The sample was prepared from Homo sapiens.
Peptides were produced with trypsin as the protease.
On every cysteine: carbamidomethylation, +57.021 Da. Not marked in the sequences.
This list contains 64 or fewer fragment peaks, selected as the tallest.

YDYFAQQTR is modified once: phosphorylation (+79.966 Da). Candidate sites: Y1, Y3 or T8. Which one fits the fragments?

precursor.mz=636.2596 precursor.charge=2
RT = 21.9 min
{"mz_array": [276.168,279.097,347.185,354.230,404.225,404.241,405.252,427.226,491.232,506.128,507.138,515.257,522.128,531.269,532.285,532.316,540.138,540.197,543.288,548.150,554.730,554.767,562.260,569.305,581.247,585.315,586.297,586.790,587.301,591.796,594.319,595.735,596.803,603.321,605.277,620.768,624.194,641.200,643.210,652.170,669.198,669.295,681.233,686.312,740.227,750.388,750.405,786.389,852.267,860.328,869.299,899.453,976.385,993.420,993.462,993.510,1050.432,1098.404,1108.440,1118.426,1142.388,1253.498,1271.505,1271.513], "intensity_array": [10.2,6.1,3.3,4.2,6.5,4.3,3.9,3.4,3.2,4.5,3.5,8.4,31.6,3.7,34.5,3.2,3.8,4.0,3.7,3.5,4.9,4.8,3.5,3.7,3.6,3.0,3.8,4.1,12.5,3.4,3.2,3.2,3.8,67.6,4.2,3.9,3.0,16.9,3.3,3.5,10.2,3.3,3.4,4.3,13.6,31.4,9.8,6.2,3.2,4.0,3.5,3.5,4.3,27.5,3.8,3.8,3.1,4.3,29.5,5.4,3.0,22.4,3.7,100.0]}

Result: site Y3, YDY[Phospho]FAQQTR. b2 at 279.097, y7 at 993.420 and y8 at 1108.440: consistent with Y3, not with Y1. Localization to Y3 is in line with b3 at 522.128, y4 at 532.285 and y5 at 603.321; localization to T8 is not.

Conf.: confident
Peak annotations: [(276.168, "y2"), (279.097, "b2"), (404.225, "y3"), (515.257, "y4-NH3"), (522.128, "b3"), (532.285, "y4"), (554.730, "y8²⁺"), (585.315, "y5-H2O"), (586.297, "y5-NH3"), (603.321, "y5"), (641.200, "a4"), (669.198, "b4"), (740.227, "b5"), (750.388, "y6"), (976.385, "y7-NH3"), (993.420, "y7"), (1108.440, "y8"), (1271.513, "prec")]